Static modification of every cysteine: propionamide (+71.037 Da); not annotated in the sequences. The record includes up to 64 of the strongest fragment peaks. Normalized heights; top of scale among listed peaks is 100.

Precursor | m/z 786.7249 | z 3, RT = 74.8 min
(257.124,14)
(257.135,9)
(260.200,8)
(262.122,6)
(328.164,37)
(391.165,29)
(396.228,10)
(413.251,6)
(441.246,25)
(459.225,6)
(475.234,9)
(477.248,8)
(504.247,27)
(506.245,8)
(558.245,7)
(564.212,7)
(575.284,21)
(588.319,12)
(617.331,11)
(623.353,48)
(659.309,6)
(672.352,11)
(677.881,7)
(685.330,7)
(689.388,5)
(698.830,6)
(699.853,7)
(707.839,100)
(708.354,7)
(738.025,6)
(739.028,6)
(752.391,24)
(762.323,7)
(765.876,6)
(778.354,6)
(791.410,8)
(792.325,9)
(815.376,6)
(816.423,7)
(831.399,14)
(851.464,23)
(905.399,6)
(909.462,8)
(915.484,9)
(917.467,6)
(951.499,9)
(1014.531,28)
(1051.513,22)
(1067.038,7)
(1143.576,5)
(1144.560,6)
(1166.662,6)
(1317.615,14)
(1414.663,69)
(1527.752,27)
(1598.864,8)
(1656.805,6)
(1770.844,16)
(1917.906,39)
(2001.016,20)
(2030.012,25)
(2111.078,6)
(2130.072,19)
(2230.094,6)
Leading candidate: GAQAIFNELPCEYVEPHELK 0.99
PTMs: only the fixed ones | Formula: C106H160N26O33S | Monoisotopic mass: 2357.1362 Da | Bonds covered: 15 of 19 | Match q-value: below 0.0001 | Protein's organism: Homo sapiens | Neutral mass: 2357.153 Da | Stretches of unproven order: G1-A2, P16-E18, L19-K20
Interpreted peaks: 257.124 is b3, 260.200 is y2, 262.122 is internal-FN, 328.164 is b4, 391.165 is internal-FNE, 413.251 is a5, 441.246 is b5, 477.248 is internal-PHEL, 504.247 is internal-IFNE, 564.212 is internal-PCEY, 588.319 is b6, 623.353 is y5, 659.309 is y10^2+, 685.330 is b7-NH3, 698.830 is y11-H2O^2+, 707.839 is y11^2+, 752.391 is y6, 792.325 is internal-PCEYVE, 831.399 is b8, 851.464 is y7, 1014.531 is y8, 1051.513 is y17^2+, 1143.576 is y9, 1317.615 is y10, 1414.663 is y11, 1527.752 is y12, 1656.805 is y13, 1770.844 is y14, 1917.906 is y15, 2230.094 is y18

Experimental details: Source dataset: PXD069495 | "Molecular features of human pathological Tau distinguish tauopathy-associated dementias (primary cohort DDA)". The material is from Homo sapiens. Conditions of this sample: material: cerebral cortex; clinical group: chronic traumatic encephalopathy; extract: sarkosyl-insoluble fraction. Peptides were generated by digestion with trypsin. The experiment used timsTOF Pro as its mass spectrometer.